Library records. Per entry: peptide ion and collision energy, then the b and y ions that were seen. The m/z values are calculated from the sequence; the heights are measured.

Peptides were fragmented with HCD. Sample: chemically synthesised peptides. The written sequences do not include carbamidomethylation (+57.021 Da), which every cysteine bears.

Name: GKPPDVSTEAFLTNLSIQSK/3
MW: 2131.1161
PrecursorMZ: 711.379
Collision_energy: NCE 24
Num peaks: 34
147.113 9 y1
186.124 43 b2
234.145 17 y2
362.203 20 y3
395.227 2 y7^2
445.751 12 y8^2
475.287 22 y4
491.746 6 b10^2
502.293 10 y9^2
562.320 71 y5
565.280 12 b11^2
575.827 5 y10^2
594.325 6 b6
621.822 9 b12^2
672.346 8 b13^2
675.404 38 y6
681.357 2 b7
729.367 6 b14^2
785.909 16 b15^2
789.446 58 y7
829.425 4 b16^2
885.967 2 b17^2
890.494 100 y8
911.447 8 b9
949.997 2 b18^2
974.007 15 y18^2
982.484 30 b10
993.513 3 b19^2
1003.578 26 y9
1129.552 39 b11
1150.647 10 y10
1221.684 3 y11
1242.636 19 b12
1343.684 3 b13

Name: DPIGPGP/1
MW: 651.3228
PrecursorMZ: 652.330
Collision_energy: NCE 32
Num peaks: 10
116.071 5 y1
173.092 13 y2
213.087 3 b2
270.145 95 y3
326.171 8 b3
327.166 100 y4
383.193 14 b4
440.250 8 y5
480.245 5 b5
537.267 24 b6

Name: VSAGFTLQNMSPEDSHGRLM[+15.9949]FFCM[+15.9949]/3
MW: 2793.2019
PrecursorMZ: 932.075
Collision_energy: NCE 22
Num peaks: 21
166.053 6 y1
187.108 8 b2
315.166 9 b4
326.084 10 y2
462.235 22 b5
659.280 6 y10^2
676.366 16 b7
804.425 8 b8
829.842 32 y13^2
873.358 53 y14^2
918.468 6 b9
938.878 24 y15^2
995.899 51 y16^2
1049.508 8 b10
1059.929 89 y17^2
1088.001 9 b20^2
1116.471 68 y18^2
1166.995 100 y19^2
1240.529 25 y20^2
1269.039 37 y21^2
1304.558 17 y22^2

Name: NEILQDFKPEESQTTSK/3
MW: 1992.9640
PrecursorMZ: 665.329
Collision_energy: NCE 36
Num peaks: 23
147.113 8 y1
234.145 17 y2
244.093 97 b2
335.193 12 y3
357.177 56 b3
436.240 11 y4
470.261 5 b4
503.738 10 y9^2
564.299 4 y5
567.786 6 y10^2
641.320 3 y11^2
651.331 13 y6
698.833 4 y12^2
762.862 4 y13^2
780.373 11 y7
819.404 9 y14^2
875.947 4 y15^2
909.416 7 y8
1006.469 100 y9
1134.564 10 y10
1281.632 4 y11
1396.659 5 y12
1524.718 1 y13

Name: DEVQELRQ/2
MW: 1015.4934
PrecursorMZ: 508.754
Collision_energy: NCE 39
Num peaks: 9
147.076 21 y1
245.077 100 b2
303.178 18 y2
344.145 6 b3
416.262 45 y3
545.304 66 y4
673.363 87 y5
772.431 42 y6
870.432 1 b7

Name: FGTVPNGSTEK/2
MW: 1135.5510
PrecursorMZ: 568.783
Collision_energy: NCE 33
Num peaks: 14
147.113 3 y1
205.097 13 b2
276.155 1 y2
306.145 23 b3
366.680 12 y7^2
405.213 1 b4
416.214 1 y8^2
464.235 2 y4
521.257 7 y5
635.299 7 y6
732.352 100 y7
831.421 7 y8
932.468 4 y9
989.490 6 y10

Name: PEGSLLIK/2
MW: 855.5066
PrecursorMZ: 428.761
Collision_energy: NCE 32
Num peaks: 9
147.113 100 y1
227.103 48 b2
260.197 40 y2
284.124 27 b3
373.281 14 y3
484.240 45 b5
597.324 39 b6
630.419 90 y6
759.461 92 y7